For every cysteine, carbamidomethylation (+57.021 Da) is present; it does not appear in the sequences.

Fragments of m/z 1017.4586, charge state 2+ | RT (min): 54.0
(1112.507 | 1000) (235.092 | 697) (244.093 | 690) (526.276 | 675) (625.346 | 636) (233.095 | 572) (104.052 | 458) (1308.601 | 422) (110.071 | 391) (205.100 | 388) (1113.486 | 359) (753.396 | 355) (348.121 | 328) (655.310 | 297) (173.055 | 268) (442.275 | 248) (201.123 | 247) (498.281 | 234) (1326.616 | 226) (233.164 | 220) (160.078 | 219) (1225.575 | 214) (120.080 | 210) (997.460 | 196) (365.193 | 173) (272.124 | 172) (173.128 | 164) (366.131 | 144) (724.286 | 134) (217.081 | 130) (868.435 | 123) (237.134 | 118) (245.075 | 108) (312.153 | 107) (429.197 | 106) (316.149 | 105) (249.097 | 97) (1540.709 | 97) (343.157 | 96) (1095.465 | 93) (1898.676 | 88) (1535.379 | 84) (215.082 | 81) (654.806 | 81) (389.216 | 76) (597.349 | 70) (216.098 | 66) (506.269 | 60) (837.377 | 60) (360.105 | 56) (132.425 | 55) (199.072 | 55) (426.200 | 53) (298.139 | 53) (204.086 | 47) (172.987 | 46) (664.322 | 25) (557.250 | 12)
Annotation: 235.092 = y2, 366.131 = y3, 389.216 = b3, 526.276 = b4, 625.346 = b5, 753.396 = b6, 868.435 = b7, 997.460 = b8, 1112.507 = b9, 1225.575 = b10, 1326.616 = b11, 1540.709 = b13, 217.081 = y2-18, 348.121 = y3-18, 1095.465 = b9-17, 1308.601 = b11-18, 654.806 = b11-18^2+, 655.310 = b11-17^2+, 233.164 = a2, 498.281 = a4, 597.349 = a5, 173.055 = internal DG, 173.128 = internal TV-28, 201.123 = internal TV, 205.100 = internal MT-28, 215.082 = internal MT-18, 216.098 = internal QD-28, 233.095 = internal MT, 237.134 = internal HV, 244.093 = internal QD, 245.075 = internal DE, 272.124 = internal VDG, 298.139 = internal TVD-18, 316.149 = internal TVD, 343.157 = internal VQD, 360.105 = internal DED, 365.193 = internal QHV, 104.052 = M immonium, 110.071 = H immonium, 120.080 = F immonium
Possible peptides:
* FIQHVQDEDLTVDGAMTD	almost certain
Modified residues: none
Chemical formula: C86H132N22O33S
Bond coverage: 12 of 17
Protein: 4-hydroxybutyryl-CoA dehydratase/vinylacetyl-CoA-Delta-isomerase (HMPREF9195_01869, A0AA87NQI7)
Neutral mass: 2032.903 Da

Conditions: The digest was prepared with trypsin. The instrument in this experiment was Q Exactive.